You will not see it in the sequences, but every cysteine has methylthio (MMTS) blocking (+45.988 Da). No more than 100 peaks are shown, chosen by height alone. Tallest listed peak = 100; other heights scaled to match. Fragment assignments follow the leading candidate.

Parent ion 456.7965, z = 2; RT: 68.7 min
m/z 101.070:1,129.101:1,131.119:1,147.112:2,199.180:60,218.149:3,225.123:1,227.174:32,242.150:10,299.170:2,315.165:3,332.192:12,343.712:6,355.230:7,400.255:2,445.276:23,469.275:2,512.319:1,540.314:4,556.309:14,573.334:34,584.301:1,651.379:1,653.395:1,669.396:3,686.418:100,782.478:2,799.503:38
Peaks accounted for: 147.112 y1 +K, 218.149 y2 +A, 332.192 y3 +N, 445.276 y4 +L, 573.334 y5 +Q, 686.418 y6 +I, 343.712 y6^2, 799.503 y7 +L, 400.255 y7^2, 227.174 b2 +IL, 129.101 y1-18, 315.165 y3-17, 556.309 y5-17, 669.396 y6-17, 782.478 y7-17, 199.180 a2, 242.150 internal-IQ, 299.170 internal-LNA, 355.230 internal-LIQ, 469.275 internal-IQLN, 101.070 imm. Q
Possible sequences:
1. ILIQLNAK | 99%
Molecular formula: C42H77N11O11; Precursor error: -2.1 ppm; Explained intensity: 97%; Measured neutral mass: 911.578 Da; Residues the ladder does not order: none

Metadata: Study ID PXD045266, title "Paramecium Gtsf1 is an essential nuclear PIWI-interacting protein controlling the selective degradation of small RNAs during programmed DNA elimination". The sample was prepared from Paramecium triaurelia. Sample conditions: strain: 51; material: whole cells; time: about 1.5 h before onset of autogamy; extract: anti-FLAG immunoprecipitation. Proteolysis was carried out with trypsin. MS/MS acquired on LTQ Orbitrap Elite.